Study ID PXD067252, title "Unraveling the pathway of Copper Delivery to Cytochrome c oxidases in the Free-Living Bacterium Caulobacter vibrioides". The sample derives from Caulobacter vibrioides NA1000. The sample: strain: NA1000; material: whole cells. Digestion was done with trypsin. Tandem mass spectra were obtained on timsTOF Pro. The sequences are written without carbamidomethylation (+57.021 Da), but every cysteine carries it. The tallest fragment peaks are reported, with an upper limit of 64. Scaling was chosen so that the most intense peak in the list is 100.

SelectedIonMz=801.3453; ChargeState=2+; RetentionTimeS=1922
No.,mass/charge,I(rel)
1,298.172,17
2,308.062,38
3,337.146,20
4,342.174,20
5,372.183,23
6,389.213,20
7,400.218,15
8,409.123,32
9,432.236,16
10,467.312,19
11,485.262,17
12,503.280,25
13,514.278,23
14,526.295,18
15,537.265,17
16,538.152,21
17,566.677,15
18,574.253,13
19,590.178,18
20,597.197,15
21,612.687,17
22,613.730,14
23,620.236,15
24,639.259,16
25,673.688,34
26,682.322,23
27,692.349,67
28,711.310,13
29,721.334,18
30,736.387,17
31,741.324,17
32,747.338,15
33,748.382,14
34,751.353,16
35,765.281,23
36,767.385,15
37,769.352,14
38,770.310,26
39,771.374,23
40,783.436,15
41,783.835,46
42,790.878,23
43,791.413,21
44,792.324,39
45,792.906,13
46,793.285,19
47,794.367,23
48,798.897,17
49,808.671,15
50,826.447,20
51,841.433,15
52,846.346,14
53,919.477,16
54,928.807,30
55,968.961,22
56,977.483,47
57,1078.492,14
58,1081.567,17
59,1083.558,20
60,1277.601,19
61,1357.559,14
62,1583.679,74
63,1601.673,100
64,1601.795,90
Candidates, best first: {"CM[+15.9949]TESWVSDTEIK": "90%"}
Chemical formula: C66H104N16O26S2
Monoisotopic mass: 1600.6749 Da
Precursor error: +0.7 ppm
Matched intensity: 12%
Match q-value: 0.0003
Source protein: Lipoprotein (CCNA_03168, A0A0H3CE45)
Organism: Caulobacter vibrioides
Residues whose order the peaks leave open: M2-T3, E4-W6, S8-K13
Labelled peaks: y6 at 692.349, y7 at 791.413, y12++ at 721.334, b3 at 409.123, y11-NH3 at 1277.601, b7-CH4SO at 846.346, parent-CH4SO++ at 769.352